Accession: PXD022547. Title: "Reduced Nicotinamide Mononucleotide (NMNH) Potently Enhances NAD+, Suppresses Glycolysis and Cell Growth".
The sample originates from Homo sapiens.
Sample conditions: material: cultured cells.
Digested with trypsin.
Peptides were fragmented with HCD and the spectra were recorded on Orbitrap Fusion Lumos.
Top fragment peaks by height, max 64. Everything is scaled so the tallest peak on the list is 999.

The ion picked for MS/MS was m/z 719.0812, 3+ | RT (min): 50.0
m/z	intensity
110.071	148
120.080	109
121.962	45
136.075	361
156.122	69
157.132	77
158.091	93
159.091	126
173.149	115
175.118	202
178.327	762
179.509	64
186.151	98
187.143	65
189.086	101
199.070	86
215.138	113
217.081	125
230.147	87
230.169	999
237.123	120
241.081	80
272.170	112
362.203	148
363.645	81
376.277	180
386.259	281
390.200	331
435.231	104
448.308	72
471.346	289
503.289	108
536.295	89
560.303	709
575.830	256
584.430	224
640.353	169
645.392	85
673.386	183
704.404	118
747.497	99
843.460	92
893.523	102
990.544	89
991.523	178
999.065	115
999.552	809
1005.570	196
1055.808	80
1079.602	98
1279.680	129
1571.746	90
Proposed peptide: LK(+229.16)IYEEAWTK(+229.16)YPR, very strong
Elemental formula: C97[13C]8H161N21[15N]2O25
Calculated monoisotopic mass: 2154.2243 Da
Source protein: N-alpha-acetyltransferase 15, NatA auxiliary subunit (NAA15, Q9BXJ9)
Protein positions: 277-289
Taxon: Homo sapiens
Order not fixed by the main ion series: L1-K2, T9-K10
Labelled peaks:
136.075: imm Y
158.091: y1-NH3
159.091: imm W
175.118: y1
230.169: tag ion
272.170: y2
435.231: y3
471.346: b2
503.289: b6^2
575.830: y7^2
584.430: b3
640.353: y8^2
645.392: int. WTK(+229.16)
747.497: b4
893.523: y5
1005.570: b6
1079.602: y6
1279.680: y8